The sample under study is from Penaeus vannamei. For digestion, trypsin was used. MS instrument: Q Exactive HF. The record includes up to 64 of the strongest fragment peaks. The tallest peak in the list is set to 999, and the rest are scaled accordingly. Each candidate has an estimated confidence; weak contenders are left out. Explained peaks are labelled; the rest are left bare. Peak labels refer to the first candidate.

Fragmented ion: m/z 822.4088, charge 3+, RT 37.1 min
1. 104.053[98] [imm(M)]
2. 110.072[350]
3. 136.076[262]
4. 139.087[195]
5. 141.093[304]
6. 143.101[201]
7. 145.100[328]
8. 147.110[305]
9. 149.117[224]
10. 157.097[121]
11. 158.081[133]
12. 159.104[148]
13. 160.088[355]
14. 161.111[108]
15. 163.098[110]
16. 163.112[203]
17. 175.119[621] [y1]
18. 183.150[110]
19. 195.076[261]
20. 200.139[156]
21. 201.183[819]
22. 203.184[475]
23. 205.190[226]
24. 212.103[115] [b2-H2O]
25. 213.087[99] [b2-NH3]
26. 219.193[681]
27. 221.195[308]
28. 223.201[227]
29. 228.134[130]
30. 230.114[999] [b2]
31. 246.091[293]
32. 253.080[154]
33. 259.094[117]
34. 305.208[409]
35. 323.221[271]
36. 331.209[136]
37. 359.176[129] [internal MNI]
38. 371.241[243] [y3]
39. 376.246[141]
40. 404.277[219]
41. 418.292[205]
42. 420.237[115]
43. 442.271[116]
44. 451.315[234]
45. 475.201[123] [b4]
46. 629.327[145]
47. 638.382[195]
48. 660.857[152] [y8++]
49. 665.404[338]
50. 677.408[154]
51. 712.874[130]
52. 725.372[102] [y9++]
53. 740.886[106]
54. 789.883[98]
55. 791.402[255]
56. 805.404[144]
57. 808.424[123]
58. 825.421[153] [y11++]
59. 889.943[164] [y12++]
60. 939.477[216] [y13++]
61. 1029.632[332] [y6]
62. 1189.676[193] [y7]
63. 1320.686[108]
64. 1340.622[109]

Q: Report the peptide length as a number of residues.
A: Residues: 18.

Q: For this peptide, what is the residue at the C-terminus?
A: Arginine, i.e. R.

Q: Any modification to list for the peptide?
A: Yes, the peptide has carbamidomethylation on C12 and an iTRAQ 8-plex tag on K15.

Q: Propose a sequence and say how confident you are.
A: TQMNIVEAEEMC(+57.02)PEK(+304.21)PVR 99%

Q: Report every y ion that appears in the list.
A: y1, y3, y6, y7, y8, y9, y11, y12 and y13.